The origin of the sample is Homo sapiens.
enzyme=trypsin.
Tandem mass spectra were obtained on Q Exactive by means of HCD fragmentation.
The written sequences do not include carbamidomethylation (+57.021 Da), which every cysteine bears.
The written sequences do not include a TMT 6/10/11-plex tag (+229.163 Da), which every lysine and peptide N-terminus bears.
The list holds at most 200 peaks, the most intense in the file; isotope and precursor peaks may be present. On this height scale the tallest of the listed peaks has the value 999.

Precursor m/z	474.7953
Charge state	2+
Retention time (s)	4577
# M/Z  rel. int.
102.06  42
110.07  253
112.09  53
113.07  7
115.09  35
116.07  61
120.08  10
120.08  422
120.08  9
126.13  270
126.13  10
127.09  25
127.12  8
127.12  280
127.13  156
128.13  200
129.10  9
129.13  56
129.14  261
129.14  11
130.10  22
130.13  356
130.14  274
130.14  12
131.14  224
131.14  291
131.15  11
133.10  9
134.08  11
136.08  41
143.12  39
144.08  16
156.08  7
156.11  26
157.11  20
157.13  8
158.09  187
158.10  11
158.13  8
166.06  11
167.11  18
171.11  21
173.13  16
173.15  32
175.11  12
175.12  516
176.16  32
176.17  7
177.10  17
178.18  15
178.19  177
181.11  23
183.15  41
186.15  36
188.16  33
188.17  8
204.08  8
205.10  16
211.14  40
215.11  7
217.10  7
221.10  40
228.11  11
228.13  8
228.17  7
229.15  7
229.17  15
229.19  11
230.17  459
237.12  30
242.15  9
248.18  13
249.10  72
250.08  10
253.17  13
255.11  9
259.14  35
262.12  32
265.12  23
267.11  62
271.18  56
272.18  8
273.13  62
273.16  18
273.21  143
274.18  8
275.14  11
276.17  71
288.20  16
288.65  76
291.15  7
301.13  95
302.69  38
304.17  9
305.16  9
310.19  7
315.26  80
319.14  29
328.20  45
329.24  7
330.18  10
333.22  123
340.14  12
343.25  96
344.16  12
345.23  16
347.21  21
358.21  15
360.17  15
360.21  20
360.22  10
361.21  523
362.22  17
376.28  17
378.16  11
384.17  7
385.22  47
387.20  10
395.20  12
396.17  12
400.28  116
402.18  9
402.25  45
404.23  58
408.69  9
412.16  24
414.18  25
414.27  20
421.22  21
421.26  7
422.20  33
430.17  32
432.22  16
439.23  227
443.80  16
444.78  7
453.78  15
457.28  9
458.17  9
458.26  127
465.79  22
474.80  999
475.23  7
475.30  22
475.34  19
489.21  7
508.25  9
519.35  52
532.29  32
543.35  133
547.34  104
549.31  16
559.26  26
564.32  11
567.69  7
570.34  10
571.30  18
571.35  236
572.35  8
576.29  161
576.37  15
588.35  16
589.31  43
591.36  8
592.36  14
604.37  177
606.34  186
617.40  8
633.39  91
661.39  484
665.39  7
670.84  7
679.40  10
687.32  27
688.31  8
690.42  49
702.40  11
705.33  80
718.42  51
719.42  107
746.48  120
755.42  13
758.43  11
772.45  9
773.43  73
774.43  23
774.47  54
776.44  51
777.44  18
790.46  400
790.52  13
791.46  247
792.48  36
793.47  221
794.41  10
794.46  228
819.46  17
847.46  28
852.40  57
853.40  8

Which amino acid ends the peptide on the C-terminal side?
Arginine, symbol R.

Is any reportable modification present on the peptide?
Nope.

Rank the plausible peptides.
LGFGGLR
Conf.: 99%

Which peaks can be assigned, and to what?
175.12 [y1], 288.20 [y2], 345.23 [y3], 402.25 [y4], 549.31 [y5], 606.34 [y6], 343.25 [b1], 400.28 [b2], 547.34 [b3], 604.37 [b4], 661.39 [b5], 774.47 [b6], 157.11 [y1-H2O], 158.09 [y1-NH3], 271.18 [y2-NH3], 328.20 [y3-NH3], 385.22 [y4-NH3], 532.29 [y5-NH3], 589.31 [y6-NH3], 315.26 [a1], 519.35 [a3], 576.37 [a4], 633.39 [a5], 746.48 [a6], 465.79 [precursor-H2O²⁺], 474.80 [precursor²⁺], 228.13 [int. GGL], 262.12 [int. GFG], 319.14 [int. GFGG], 112.09 [immonium R-NH3], 120.08 [immonium F], 230.17 [cleaved tag], 126.13 [reporter ion], 126.13 [reporter ion], 127.12 [reporter ion], 127.12 [reporter ion], 127.13 [reporter ion], 128.13 [reporter ion], 129.13 [reporter ion], 129.14 [reporter ion], 129.14 [reporter ion], 130.13 [reporter ion], 130.14 [reporter ion], 130.14 [reporter ion], 131.14 [reporter ion], 131.14 [reporter ion], 131.15 [reporter ion], 272.18 [y2-NH3+i], 475.30 [precursor²⁺+i]

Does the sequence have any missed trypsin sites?
None.

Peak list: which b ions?
b1, b2, b3, b4, b5 and b6.

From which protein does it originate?
Chronophin (PDXP, Q96GD0), residues 75 to 81.